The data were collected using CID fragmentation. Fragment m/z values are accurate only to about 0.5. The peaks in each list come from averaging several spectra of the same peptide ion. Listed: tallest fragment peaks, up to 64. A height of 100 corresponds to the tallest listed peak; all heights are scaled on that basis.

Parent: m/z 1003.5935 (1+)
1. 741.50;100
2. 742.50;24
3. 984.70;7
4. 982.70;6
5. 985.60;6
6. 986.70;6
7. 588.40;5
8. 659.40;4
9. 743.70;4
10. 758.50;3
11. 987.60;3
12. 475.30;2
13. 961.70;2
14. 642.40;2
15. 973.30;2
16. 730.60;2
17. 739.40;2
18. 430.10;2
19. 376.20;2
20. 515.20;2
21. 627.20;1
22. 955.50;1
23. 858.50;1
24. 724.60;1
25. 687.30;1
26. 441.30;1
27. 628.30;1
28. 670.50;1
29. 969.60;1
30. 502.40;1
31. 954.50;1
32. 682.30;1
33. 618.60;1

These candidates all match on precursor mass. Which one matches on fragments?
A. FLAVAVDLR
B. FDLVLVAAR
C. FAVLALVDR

Choose B, FDLVLVAAR.

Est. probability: 99%
Annotation: 741.50: y7; 742.50: y7 isotope; 588.40: b5; 659.40: a6; 758.50: b7; 475.30: b4